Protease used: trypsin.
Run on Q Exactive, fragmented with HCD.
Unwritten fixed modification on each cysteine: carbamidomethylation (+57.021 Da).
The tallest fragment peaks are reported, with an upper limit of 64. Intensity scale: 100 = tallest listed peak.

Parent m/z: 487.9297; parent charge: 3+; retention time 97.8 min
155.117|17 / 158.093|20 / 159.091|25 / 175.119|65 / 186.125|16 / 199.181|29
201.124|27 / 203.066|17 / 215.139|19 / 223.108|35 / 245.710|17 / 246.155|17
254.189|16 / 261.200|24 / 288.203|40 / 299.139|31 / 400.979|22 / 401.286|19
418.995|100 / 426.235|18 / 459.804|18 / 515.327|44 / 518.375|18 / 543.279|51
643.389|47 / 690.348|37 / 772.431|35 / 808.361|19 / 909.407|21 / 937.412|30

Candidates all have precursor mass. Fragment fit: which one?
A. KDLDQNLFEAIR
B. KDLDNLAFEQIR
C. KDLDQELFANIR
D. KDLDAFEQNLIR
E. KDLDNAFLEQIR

Candidate D.

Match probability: 0.99
Interpreted peaks:
mz,ion
175.119,y1
288.203,y2
401.286,y3
515.327,y4
643.389,y5
772.431,y6
543.279,b5
690.348,b6
158.093,y1-NH3